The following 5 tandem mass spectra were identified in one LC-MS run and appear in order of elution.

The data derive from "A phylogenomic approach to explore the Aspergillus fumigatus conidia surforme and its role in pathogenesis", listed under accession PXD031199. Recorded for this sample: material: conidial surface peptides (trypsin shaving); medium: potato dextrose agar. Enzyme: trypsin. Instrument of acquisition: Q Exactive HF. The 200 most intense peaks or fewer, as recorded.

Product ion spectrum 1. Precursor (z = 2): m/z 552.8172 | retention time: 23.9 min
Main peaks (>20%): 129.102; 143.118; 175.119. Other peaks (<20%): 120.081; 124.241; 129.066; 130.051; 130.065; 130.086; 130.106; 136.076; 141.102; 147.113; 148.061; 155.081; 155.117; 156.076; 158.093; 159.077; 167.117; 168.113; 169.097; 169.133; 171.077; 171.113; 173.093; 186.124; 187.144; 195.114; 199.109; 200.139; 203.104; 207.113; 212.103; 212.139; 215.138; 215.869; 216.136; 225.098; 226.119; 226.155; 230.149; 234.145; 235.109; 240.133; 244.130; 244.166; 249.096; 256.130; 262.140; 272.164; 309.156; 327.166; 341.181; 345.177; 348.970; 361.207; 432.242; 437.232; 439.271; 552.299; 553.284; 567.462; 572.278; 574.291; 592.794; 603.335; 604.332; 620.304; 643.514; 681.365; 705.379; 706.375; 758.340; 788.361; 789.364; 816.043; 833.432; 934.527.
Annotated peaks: 147.11 y1; 262.14 y2; 361.21 y3; 432.24 y4; 604.33 y6; 705.38 y7; 934.53 y9; 171.11 b2; 272.16 b3; 129.10 y1-H2O; 130.09 y1-NH3; 244.13 y2-H2O; 143.12 a2; 244.17 a3; 345.18 internal TATA
Rank 1: GITKTATAVDK (very high, 99%)
PTMs: none
Monoisotopic mass: 1103.6186 Da
Observed mass: 1103.620 Da
Order taken from the database: G1-I2, A6-T7

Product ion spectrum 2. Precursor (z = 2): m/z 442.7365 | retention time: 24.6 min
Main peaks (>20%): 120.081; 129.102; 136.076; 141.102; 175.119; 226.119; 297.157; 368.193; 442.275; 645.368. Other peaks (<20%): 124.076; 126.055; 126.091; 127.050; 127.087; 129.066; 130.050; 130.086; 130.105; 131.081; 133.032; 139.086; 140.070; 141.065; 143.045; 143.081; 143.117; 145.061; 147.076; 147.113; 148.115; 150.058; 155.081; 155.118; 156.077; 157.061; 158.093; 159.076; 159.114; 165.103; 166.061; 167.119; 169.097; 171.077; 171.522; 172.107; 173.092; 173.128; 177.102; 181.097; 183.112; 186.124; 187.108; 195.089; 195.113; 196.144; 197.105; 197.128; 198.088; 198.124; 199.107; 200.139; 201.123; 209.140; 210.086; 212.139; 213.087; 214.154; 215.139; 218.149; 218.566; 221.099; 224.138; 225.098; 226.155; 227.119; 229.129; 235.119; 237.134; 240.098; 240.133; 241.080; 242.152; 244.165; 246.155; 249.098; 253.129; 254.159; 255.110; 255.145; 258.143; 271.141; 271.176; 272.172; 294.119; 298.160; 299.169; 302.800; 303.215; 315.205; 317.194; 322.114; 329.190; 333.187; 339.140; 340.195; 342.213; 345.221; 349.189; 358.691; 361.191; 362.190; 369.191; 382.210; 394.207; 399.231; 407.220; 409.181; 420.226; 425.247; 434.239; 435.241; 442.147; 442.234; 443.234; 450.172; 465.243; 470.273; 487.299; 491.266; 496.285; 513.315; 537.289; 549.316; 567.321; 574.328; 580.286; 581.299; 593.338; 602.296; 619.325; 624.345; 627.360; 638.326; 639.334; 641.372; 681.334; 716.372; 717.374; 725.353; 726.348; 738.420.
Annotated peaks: 150.06 y1; 221.10 y2; 349.19 y3; 420.23 y4; 491.27 y5; 619.33 y6; 716.37 y7; 358.69 y7^2; 407.22 y8^2; 169.10 b2; 394.21 b4; 465.24 b5; 602.30 y6-NH3; 141.10 a2; 717.37 y7 iso1
Rank 1: APPQAAKAM (very high, 98%)
PTMs: none
Monoisotopic mass: 883.4586 Da
Observed mass: 883.458 Da
Order taken from the database: none

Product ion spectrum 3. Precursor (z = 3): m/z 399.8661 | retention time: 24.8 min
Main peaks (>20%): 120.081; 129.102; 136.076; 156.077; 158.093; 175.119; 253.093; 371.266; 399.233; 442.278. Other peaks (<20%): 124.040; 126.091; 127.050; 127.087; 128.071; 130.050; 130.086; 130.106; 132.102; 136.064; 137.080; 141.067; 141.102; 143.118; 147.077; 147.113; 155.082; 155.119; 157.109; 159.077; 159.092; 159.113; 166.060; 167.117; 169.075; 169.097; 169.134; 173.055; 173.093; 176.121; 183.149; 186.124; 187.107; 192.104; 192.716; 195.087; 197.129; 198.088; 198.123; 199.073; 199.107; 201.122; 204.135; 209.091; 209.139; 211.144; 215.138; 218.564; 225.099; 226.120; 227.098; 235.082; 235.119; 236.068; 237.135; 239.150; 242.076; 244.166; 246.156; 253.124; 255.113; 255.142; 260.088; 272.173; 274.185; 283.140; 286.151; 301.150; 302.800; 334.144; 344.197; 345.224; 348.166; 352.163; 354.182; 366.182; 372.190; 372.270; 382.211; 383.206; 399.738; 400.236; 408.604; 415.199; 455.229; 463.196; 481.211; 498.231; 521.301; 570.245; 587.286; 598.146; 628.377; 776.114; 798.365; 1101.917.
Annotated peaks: 147.08 y1; 383.21 y3; 192.10 y3^2; 498.23 y4; 186.12 b2; 301.15 b3; 372.19 b4; 587.29 b6; 130.05 y1-NH3; 366.18 y3-NH3; 481.21 y4-NH3; 169.10 b2-NH3; 283.14 b3-H2O; 354.18 b4-H2O; 455.23 b5-H2O; 570.25 b6-NH3; 798.37 b8-NH3
Rank 1: KGDATNLDHVQ (high, 90%)
PTMs: none
Monoisotopic mass: 1196.5786 Da
Observed mass: 1196.576 Da
Order taken from the database: K1-G2, T5-N6, H9-V10

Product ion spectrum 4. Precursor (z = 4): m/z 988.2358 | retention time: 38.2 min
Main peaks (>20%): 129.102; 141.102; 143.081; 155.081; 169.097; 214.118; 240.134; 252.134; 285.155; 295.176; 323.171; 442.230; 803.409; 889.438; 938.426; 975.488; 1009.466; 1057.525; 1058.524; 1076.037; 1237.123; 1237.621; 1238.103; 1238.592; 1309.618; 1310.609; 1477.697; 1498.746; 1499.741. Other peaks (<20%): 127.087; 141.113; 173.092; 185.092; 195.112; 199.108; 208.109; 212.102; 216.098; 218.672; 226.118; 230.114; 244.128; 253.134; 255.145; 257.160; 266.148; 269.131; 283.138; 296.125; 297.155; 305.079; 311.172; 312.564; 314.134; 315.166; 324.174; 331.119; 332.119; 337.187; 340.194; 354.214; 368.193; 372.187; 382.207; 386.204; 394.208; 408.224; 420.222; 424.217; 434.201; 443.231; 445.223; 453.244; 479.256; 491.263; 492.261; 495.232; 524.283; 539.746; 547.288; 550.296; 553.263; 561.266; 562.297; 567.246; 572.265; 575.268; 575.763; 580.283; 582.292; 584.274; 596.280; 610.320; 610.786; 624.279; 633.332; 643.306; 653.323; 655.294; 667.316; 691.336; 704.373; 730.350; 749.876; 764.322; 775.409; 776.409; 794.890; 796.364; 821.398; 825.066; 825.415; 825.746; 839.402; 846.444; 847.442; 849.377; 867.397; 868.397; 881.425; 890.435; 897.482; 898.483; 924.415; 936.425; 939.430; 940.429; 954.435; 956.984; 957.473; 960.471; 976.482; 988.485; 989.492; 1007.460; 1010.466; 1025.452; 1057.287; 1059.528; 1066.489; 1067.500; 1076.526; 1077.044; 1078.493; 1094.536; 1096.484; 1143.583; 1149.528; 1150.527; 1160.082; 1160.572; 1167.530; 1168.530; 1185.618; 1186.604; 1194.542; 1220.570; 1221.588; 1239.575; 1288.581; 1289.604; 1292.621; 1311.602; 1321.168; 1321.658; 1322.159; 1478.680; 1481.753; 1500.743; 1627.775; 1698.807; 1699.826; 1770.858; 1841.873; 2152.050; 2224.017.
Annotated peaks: 547.29 y5; 691.34 y7; 889.44 y9; 445.22 y9^2; 960.47 y10; 1057.53 y11; 1185.62 y12; 1498.75 y15; 749.88 y15^2; 1627.78 y16; 1698.81 y17; 1076.04 y23^2; 1160.08 y25^2; 1237.12 y27^2; 1321.17 y29^2; 143.08 b2; 214.12 b3; 285.16 b4; 386.20 b5; 572.27 b7; 643.31 b8; 867.40 b10; 434.20 b10^2; 938.43 b11; 1009.47 b12; 1066.49 b13; 1167.53 b14; 584.27 b14^2; 1309.62 b16; 1477.70 b18; 255.15 y2-NH3; 368.19 b5-H2O; 849.38 b10-H2O; 1149.53 b14-H2O; 575.27 b14-H2O^2; 1220.57 b15-H2O; 610.79 b15-H2O^2; 975.49 b24-H2O^2; 257.16 a4; 839.40 a10; 212.10 internal ATG-H2O; 226.12 internal APG; 230.11 internal ATG; 240.13 internal AAP; 244.13 internal AAT; 252.13 internal PGP; 266.15 internal PAP; 296.13 internal EPS-H2O; 311.17 internal AAPA; 314.13 internal EPS; 315.17 internal AAAT; 323.17 internal PAPG; 337.19 internal APAP; 382.21 internal PAAAA; 408.22 internal PAPAA; 420.22 internal PAPGP; 442.23 internal PSEK; 453.24 internal PAAAAA; 479.26 internal PAPAAA; 491.26 internal PAPGPA; 610.32 internal PSEKPA; 324.17 internal PAPG iso1; 443.23 internal PSEK iso1; 868.40 b10 iso1; 890.44 y9 iso1; 939.43 b11 iso1; 940.43 b11 iso2; 1010.47 b12 iso1; 1058.52 y11 iso1; 1059.53 y11 iso2; 1067.50 b13 iso1; 1150.53 b14-H2O iso1; 1168.53 b14 iso1; 1237.62 y27^2 iso1; 1499.74 y15 iso1; 1500.74 y15 iso2
Rank 1: AAAATGEASHAAGTAAPAPGPAPAAAAAAEPSEKPAPTSGSSTPR (high, 90%)
PTMs: none
Monoisotopic mass: 3948.9202 Da
Observed mass: 3948.914 Da
Order taken from the database: G6-E7, S9-H10, P17-A18, P19-G20, P21-A22, P23-A28, P31-E33, P37-T38, S39-G40, S41-R45

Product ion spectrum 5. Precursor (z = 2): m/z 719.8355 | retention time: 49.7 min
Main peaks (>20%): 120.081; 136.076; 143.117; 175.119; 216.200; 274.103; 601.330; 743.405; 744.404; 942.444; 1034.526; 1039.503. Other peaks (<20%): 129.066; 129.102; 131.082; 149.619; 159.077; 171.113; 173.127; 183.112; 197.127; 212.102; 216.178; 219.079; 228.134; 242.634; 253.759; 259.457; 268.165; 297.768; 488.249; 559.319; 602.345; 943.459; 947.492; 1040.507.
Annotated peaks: 175.12 y1; 559.32 y5; 743.41 y7; 947.49 y9; 1034.53 y10; 159.08 b2; 274.10 b3; 131.08 a2; 120.08 Imm-F; 744.40 y7 iso1
Rank 1: SADMSGFPSPLSSR (very high, 99%)
PTMs: none
Monoisotopic mass: 1437.6558 Da
Observed mass: 1437.656 Da
Order taken from the database: S1-A2, G6-F7, P8-S9, P10-S13